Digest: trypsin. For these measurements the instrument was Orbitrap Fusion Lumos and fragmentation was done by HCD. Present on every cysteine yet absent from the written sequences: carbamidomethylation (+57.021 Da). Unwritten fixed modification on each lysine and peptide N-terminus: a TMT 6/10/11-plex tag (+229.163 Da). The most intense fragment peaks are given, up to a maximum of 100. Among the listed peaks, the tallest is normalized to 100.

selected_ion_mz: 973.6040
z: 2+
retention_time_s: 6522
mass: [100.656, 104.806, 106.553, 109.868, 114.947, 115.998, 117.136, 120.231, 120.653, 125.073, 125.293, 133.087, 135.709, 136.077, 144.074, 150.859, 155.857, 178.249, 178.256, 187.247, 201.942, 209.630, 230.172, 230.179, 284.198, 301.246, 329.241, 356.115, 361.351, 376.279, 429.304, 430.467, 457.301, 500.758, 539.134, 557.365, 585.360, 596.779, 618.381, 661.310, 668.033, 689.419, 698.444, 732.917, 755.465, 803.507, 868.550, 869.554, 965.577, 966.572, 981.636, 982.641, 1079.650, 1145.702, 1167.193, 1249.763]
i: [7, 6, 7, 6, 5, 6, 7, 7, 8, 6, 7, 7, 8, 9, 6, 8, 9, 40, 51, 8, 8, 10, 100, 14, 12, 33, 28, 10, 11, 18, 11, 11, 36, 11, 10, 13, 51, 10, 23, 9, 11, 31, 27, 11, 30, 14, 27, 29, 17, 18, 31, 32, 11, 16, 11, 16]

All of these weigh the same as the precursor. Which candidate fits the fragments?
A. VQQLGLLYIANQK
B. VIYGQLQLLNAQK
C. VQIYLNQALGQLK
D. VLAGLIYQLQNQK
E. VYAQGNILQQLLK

A, peptide VQQLGLLYIANQK. For the b and y ions, the match counts are 11 for A, 3 for B, 3 for C, 3 for D and 2 for E.

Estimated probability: 0.99
Peak annotations:
  376.279 y1
  618.381 y3
  689.419 y4
  965.577 y6
  329.241 b1
  457.301 b2
  585.360 b3
  698.444 b4
  755.465 b5
  868.550 b6
  981.636 b7
  301.246 a1
  429.304 a2
  557.365 a3
  284.198 internal LGL
  136.077 Y immonium
  230.172 whole tag
  869.554 b6 isotope
  966.572 y6 isotope
  982.641 b7 isotope